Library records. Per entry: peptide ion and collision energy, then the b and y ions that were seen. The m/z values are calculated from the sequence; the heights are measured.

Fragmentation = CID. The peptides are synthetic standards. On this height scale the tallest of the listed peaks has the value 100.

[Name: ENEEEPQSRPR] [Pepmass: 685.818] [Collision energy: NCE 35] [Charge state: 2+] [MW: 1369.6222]
m/z           Intensität    Zuordnung
244.093       5             b(2)+
272.172       21            y(2)+
322.185       1             y(5)++
370.712       69            y(6)++
373.135       5             b(3)+
428.273       3             y(3)+
435.233       31            y(7)++
499.754       50            y(8)++
502.178       5             b(4)+
515.305       6             y(4)+
550.236       2             b(9)++
564.276       12            y(9)++
621.297       100           y(10)++
631.221       6             b(5)+
643.363       2             y(5)+
728.273       1             b(6)+
740.416       57            y(6)+
856.332       1             b(7)+
869.459       9             y(7)+
998.501       2             y(8)+
1099.465      18            b(9)+
1127.544      1             y(9)+
1196.518      4             b(10)+
$$$$

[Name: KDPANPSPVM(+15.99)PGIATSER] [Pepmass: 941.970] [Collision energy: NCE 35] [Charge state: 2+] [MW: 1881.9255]
m/z           Intensität    Zuordnung
304.162       1             y(2)+
341.182       4             b(3)+
391.194       3             y(3)+
412.219       6             b(4)+
489.240       1             y(9)++
492.241       5             y(4)+
526.262       13            b(5)+
527.255       4             b(10)++
563.278       9             y(5)+
575.782       1             b(11)++
587.300       4             y(11)++
604.292       1             b(12)++
623.315       1             b(6)+
630.816       2             y(12)++
660.834       1             b(13)++
676.362       1             y(6)+
679.343       7             y(13)++
696.353       1             b(14)++
710.347       8             b(7)+
733.384       2             y(7)+
736.364       10            y(14)++
790.393       1             b(16)++
807.400       1             b(8)+
820.409       100           y(16)++
830.437       41            y(8)+
877.923       21            y(17)++
906.468       10            b(9)+
977.472       10            y(9)+
1053.503      11            b(10)+
1076.541      1             y(10)+
1150.556      1             b(11)+
1173.593      32            y(11)+
1207.578      1             b(12)+
1260.625      7             y(12)+
1320.662      3             b(13)+
1357.678      79            y(13)+
1391.699      2             b(14)+
1471.721      6             y(14)+
1492.746      1             b(15)+
1542.758      1             y(15)+
1579.778      1             b(16)+
1639.811      3             y(16)+
1708.821      4             b(17)+
1754.838      1             y(17)+
$$$$

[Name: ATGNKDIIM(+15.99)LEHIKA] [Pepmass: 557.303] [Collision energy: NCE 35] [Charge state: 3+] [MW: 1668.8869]
m/z           Intensität    Zuordnung
166.121       1             y(3)++
173.092       6             b(2)+
218.150       11            y(2)+
230.114       1             b(3)+
294.143       2             b(6)++
299.171       7             y(5)++
331.234       8             y(3)+
344.156       3             b(4)+
407.227       8             b(8)++
429.231       24            y(7)++
468.293       91            y(4)+
472.251       17            b(5)+
480.745       12            b(9)++
485.773       5             y(8)++
537.287       47            b(10)++
542.315       39            y(9)++
587.278       11            b(6)+
597.336       17            y(5)+
599.829       7             y(10)++
663.876       8             y(11)++
670.337       37            b(12)++
700.362       44            b(7)+
710.420       31            y(6)+
720.898       11            y(12)++
726.879       45            b(13)++
749.408       100           y(13)++
790.927       22            b(14)++
799.932       24            y(14)++
813.446       15            b(8)+
857.455       24            y(7)+
960.482       3             b(9)+
970.539       3             y(8)+
1073.566      1             b(10)+
1083.623      1             y(9)+
1198.650      1             y(10)+
1202.609      2             b(11)+
$$$$

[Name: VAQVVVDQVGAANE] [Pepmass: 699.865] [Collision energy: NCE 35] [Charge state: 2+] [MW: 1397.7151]
m/z           Intensität    Zuordnung
262.103       9             y(2)+
299.171       7             b(3)+
333.140       10            y(3)+
398.240       13            b(4)+
404.178       4             y(4)+
461.199       26            y(5)+
497.308       32            b(5)+
560.267       14            y(6)+
596.377       100           b(6)+
688.326       3             y(7)+
711.404       5             b(7)+
803.353       96            y(8)+
839.462       15            b(8)+
902.421       33            y(9)+
938.531       56            b(9)+
995.552       9             b(10)+
1001.490      14            y(10)+
1066.589      30            b(11)+
1100.558      4             y(11)+
1137.626      29            b(12)+
1228.617      1             y(12)+
1251.669      4             b(13)+
$$$$

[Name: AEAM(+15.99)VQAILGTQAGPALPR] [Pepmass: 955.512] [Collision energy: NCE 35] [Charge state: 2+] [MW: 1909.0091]
m/z           Intensität    Zuordnung
272.124       9             b(3)+
272.172       9             y(2)+
385.256       13            y(3)+
419.159       3             b(4)+
456.293       1             y(4)+
484.270       1             y(10)++
518.228       5             b(5)+
553.346       55            y(5)+
597.354       1             y(12)++
610.367       61            y(6)+
646.286       7             b(6)+
681.404       44            y(7)+
717.324       13            b(7)+
746.436       1             y(15)++
809.463       23            y(8)+
830.408       38            b(8)+
855.472       3             y(17)++
910.510       26            y(9)+
943.492       46            b(9)+
967.532       100           y(10)+
1000.513      12            b(10)+
1080.616      67            y(11)+
1101.561      10            b(11)+
1193.700      24            y(12)+
1229.620      15            b(12)+
1264.737      18            y(13)+
1300.657      29            b(13)+
1357.678      25            b(14)+
1392.796      12            y(14)+
1454.731      1             b(15)+
1491.864      3             y(15)+
1525.768      8             b(16)+
1638.852      31            b(17)+
1638.900      31            y(16)+
1709.937      1             y(17)+
1735.905      1             b(18)+
$$$$

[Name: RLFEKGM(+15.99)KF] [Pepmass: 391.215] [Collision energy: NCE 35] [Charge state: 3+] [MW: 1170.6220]
m/z           Intensität    Zuordnung
166.086       36            y(1)+
209.134       1             b(3)++
221.112       1             y(3)++
249.623       5             y(4)++
270.192       13            b(2)+
273.655       4             b(4)++
294.181       6             y(2)+
313.670       21            y(5)++
337.703       4             b(5)++
366.214       2             b(6)++
378.191       2             y(6)++
417.261       34            b(3)+
439.731       8             b(7)++
441.217       3             y(3)+
451.726       2             y(7)++
498.238       49            y(4)+
503.779       100           b(8)++
508.268       3             y(8)++
546.303       75            b(4)+
626.333       6             y(5)+
674.398       9             b(5)+
731.420       1             b(6)+
755.376       1             y(6)+
878.455       1             b(7)+
902.444       1             y(7)+
$$$$

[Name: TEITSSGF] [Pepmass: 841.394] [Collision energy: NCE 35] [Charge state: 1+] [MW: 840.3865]
m/z           Intensität    Zuordnung
310.140       5             y(3)+
344.182       6             b(3)+
397.172       14            y(4)+
445.229       32            b(4)+
498.219       100           y(5)+
532.261       15            b(5)+
611.304       93            y(6)+
619.293       54            b(6)+
676.315       67            b(7)+
740.346       2             y(7)+
$$$$

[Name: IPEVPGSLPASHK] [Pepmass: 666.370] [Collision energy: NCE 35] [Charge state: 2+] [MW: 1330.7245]
m/z           Intensität    Zuordnung
211.144       3             b(2)+
284.172       1             y(2)+
340.187       10            b(3)+
370.208       1             y(7)++
371.204       1             y(3)+
439.255       24            b(4)+
442.241       1             y(4)+
447.246       6             y(9)++
496.780       4             y(10)++
536.308       1             b(5)+
539.294       7             y(5)+
561.301       2             y(11)++
593.317       2             b(12)++
593.329       2             b(6)+
609.828       32            y(12)++
652.378       2             y(6)+
680.361       1             b(7)+
739.410       1             y(7)+
793.445       3             b(8)+
796.431       4             y(8)+
890.498       1             b(9)+
893.484       100           y(9)+
961.535       1             b(10)+
992.552       6             y(10)+
1048.567      1             b(11)+
1121.595      4             y(11)+
1185.626      1             b(12)+
1218.648      1             y(12)+
$$$$

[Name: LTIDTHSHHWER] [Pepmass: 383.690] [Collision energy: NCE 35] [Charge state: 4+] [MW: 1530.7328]
m/z           Intensität    Zuordnung
175.119       1             y(1)+
215.139       9             b(2)+
245.624       1             y(3)++
255.458       1             y(5)+++
284.468       1             y(6)+++
304.162       1             y(2)+
314.154       7             y(4)++
328.223       1             b(3)+
330.155       2             y(7)+++
341.182       1             b(6)++
348.174       1             b(9)+++
363.837       50            y(8)+++
384.698       1             b(7)++
402.180       4             y(9)+++
410.200       1             b(10)+++
426.199       3             y(6)++
439.874       100           y(10)+++
443.250       6             b(4)+
453.214       2             b(11)+++
453.227       2             b(8)++
473.557       71            y(11)+++
490.241       2             y(3)+
494.728       1             y(7)++
521.757       1             b(9)++
544.298       1             b(5)+
545.252       2             y(8)++
602.766       8             y(9)++
614.797       1             b(10)++
627.300       1             y(4)+
659.308       1             y(10)++
679.318       1             b(11)++
681.357       1             b(6)+
709.832       1             y(11)++
764.359       1             y(5)+
768.389       1             b(7)+
851.391       1             y(6)+
905.448       1             b(8)+
$$$$